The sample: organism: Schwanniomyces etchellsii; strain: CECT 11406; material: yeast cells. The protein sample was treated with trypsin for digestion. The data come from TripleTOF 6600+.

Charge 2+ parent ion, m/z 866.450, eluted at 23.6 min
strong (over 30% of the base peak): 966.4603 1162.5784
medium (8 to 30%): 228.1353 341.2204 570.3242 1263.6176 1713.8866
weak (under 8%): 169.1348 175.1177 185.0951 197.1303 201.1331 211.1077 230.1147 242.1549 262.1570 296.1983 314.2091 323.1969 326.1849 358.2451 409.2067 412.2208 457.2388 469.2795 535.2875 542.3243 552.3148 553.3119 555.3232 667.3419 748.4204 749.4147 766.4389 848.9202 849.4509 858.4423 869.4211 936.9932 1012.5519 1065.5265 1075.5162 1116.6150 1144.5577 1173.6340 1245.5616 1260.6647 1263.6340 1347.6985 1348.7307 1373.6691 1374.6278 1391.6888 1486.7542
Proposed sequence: LNLQTPVPSDYEISR, near certain, 99%
Elemental formula: C76H122N20O26 | Calculated mass: 1730.8839 Da | Matched intensity: 75% | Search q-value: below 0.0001 | Precursor neutral mass: 1730.885 Da | Order not shown by the fragments: L1-N2, P8-D10, Y11-S14
Peak assignments: int(PV-CO) 169.1348 | y(1) 175.1177 | int(PV) 197.1303 | b(2)-NH3 211.1077 | b(2) 228.1353 | int(QT) 230.1147 | b(3) 341.2204 | int(NLQT) 457.2388 | b(4) 469.2795 | b(5)-H2O 552.3148 | b(5) 570.3242 | y(5) 667.3419 | b(7)-NH3 749.4147 | b(7) 766.4389 | y(8) 966.4603 | y(9) 1065.5265 | y(10)-H2O 1144.5577 | y(10) 1162.5784 | y(11) 1263.6176 | y(12)-H2O 1373.6691 | y(12) 1391.6888 | y(13)-H2O 1486.7542